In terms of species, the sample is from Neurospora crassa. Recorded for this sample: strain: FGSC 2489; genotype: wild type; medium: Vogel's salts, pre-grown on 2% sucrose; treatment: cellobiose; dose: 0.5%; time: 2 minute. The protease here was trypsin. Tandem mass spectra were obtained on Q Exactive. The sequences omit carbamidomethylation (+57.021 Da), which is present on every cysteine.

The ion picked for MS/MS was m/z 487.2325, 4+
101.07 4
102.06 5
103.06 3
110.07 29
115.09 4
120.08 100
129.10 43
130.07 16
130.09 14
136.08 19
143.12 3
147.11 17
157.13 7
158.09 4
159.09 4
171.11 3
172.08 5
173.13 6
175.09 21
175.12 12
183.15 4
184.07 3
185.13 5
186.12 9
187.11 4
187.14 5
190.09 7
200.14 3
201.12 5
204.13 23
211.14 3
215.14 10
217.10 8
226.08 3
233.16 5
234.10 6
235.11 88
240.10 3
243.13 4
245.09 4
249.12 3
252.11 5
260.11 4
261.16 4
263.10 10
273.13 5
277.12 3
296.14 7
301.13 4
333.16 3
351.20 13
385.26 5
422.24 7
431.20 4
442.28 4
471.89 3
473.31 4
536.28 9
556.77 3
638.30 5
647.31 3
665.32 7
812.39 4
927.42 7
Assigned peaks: 147.11 -> y1 | 204.13 -> y2 | 351.20 -> y3 | 422.24 -> y4 | 536.28 -> y5 | 665.32 -> y6 | 812.39 -> y7 | 927.42 -> y8 | 556.77 -> y10^2+ | 638.30 -> y11^2+ | 263.10 -> b2 | 129.10 -> y1-18 | 130.09 -> y1-17 | 186.12 -> y2-18 | 187.11 -> y2-17 | 647.31 -> y6-18 | 245.09 -> b2-18 | 235.11 -> a2 | 143.12 -> internal-LG-28 | 171.11 -> internal-LG | 233.16 -> internal-FL-28 | 249.12 -> internal-FE-28 | 261.16 -> internal-FL | 273.13 -> internal-HY-28 | 277.12 -> internal-FE | 296.14 -> internal-GTH | 301.13 -> internal-HY | 333.16 -> internal-NAF | 102.06 -> immonium E | 110.07 -> immonium H | 120.08 -> immonium F | 136.08 -> immonium Y
Match: DFLGTHYGKDFENAFGK (prob. 0.99)
PTMs: none
Formula: C90H124N22O27
Calculated mass: 1944.9006 Da
Precursor error: +0.1 ppm
Matched intensity: 71%
Bond coverage: 11 of 16
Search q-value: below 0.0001
Source protein: Mitochondrial carrier protein (NCU03561, Q1K4V9)
Protein positions: 102-118
Species: Neurospora crassa
Neutral mass: 1944.901 Da
Residues the ladder does not order: D1-F2, L3-H6, G8-K9